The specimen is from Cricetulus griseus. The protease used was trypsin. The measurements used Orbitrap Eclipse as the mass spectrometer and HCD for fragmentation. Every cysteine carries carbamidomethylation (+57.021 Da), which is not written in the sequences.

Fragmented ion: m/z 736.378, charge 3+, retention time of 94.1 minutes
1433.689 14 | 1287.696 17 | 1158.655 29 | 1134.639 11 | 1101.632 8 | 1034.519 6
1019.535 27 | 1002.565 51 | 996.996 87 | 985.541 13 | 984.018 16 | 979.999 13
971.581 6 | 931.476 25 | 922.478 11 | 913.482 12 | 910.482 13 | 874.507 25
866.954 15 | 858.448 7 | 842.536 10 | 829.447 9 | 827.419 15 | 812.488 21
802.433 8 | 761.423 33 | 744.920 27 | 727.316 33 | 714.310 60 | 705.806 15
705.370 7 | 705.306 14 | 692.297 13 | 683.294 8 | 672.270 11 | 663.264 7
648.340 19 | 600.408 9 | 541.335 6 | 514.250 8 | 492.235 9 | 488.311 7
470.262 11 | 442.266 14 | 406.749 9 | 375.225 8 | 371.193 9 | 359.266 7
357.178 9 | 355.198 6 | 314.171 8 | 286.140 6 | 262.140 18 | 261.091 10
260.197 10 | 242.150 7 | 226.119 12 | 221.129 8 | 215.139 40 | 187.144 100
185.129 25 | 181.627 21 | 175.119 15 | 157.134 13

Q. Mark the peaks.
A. 260.197 is y2+ +IK; 359.266 is y3+ +V; 600.408 is y5+ +LQ; 842.536 is y7+ +EL; 971.581 is y8+ +E; 1134.639 is y9+ +Y; 744.920 is y12++ +PEK; 802.433 is y13++ +D; 866.954 is y14++ +E; 931.476 is y15++ +E; 996.996 is y16++ +M; 215.139 is b2+ +TL; 683.294 is b11++; 858.448 is y14-NH3++; 922.478 is y15-H2O++; 187.144 is a2+; 355.198 is internal PEK

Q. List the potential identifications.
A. {"TLMEEDPEKYEELLQVIK": "very strong"}
Likely co-fragmented peptide: LAEGVQLLCLIDK [z=2] - 185.129 is b2+; 262.140 is y2+; 314.171 is b3+; 371.193 is b4+; 375.225 is y3+; 470.262 is b5+; 488.311 is y4+; 648.340 is y5+; 761.423 is y6+; 874.507 is y7+; 1002.565 is y8+; 1101.632 is y9+; 1158.655 is y10+; 1287.696 is y11+